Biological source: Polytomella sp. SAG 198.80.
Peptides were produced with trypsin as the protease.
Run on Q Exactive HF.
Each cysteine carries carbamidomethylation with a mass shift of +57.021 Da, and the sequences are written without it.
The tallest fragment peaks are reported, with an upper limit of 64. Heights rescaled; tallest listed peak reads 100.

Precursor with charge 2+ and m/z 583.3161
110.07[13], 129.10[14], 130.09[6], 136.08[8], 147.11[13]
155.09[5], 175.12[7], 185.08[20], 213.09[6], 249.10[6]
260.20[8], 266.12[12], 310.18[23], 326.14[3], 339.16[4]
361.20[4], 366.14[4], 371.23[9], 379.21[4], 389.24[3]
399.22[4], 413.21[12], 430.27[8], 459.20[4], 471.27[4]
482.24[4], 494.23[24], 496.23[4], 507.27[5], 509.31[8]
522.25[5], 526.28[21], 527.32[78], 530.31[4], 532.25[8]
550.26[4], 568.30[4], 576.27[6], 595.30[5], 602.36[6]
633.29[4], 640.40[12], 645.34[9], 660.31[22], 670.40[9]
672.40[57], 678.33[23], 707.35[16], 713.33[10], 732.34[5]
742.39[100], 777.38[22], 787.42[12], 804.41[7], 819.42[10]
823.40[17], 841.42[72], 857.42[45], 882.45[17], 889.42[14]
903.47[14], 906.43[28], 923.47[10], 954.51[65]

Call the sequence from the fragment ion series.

At charge 2+, a precursor m/z of 583.3161 gives a neutral mass of 1164.618 Da.

y series, C-terminal residue first, counted from water plus a proton (19.018):
y1 147.11: +128.09 = K
y2 260.20: +113.09 = L/I
y3 389.24: +129.04 = E
y? 672.40: +283.16 = residues not identified by this step
y? 787.42: +115.02 = D
Spacing between the final y ion and MH+: 378.20 = residues not identified by this step

b ladder, starting at 1.007 for a proton, read from the N-terminus:
b2 266.12: +265.11 = maybe H + Q; order not shown
b3 379.21: +113.09 = L/I
b4 494.23: +115.02 = D
b6 678.33: +184.10 = maybe P + S; order not shown
b7 777.38: +99.05 = V
b8 906.43: +129.05 = E
Subtracting water and the last b ion from MH+: 241.18 = maybe K + L/I; order not shown

Together the steps give {265.11}LD{184.10}VELK, with each open stretch written as its mass. Mass does not tell L from I, so L stands for either.

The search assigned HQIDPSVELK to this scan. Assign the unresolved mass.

265.11 Da is HQ, whose residues add up to 265.117.
184.10 Da is PS, whose residues add up to 184.085.
Calculated mass 1164.614 Da; observed 1164.618 Da.

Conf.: 99%
Ion assignments:
Imm-H: 110.07
y1-H2O: 129.10
y1-NH3: 130.09
y1: 147.11
b2-NH3: 249.10
y2: 260.20
b2: 266.12
b3-H2O: 361.20
b3: 379.21
y3: 389.24
internal-IDPS: 413.21
b4: 494.23
internal-PSVEL: 526.28
b6-H2O: 660.31
y6: 672.40
b6: 678.33
b7: 777.38
y7: 787.42
b8: 906.43